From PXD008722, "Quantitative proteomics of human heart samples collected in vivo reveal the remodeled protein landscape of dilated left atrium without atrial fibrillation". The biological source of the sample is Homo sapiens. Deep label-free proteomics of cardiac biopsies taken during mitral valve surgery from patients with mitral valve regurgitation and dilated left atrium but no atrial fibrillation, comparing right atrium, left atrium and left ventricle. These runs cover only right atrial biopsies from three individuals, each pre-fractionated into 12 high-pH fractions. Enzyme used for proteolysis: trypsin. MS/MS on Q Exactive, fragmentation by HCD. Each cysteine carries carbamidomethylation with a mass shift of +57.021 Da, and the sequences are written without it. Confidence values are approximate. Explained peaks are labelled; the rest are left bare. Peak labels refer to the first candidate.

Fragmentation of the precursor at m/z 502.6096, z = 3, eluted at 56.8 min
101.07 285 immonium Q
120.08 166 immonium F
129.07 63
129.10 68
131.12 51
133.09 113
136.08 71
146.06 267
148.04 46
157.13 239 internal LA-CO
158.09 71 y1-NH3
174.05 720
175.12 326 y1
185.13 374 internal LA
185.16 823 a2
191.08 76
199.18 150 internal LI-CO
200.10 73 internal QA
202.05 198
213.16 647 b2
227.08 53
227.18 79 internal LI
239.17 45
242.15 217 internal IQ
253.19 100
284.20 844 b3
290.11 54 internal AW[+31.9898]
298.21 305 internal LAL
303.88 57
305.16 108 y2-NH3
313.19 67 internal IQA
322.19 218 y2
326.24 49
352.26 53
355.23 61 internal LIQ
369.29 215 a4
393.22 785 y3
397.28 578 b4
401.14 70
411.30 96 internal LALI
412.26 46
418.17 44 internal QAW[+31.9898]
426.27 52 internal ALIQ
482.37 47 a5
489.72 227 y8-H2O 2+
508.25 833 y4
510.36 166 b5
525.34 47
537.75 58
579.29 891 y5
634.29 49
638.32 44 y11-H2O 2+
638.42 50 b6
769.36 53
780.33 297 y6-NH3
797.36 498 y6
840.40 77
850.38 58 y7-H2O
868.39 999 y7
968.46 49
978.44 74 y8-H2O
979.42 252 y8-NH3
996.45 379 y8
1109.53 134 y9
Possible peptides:
1. VLALIQAW[+31.9898]ADAFR, 0.90
PTMs: dioxidation on W8
Elemental formula: C70H108N18O19
Error: +2.1 ppm
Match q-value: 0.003
Protein match: TOM1-like protein 2 (TOM1L2, Q6ZVM7)
Organism: Homo sapiens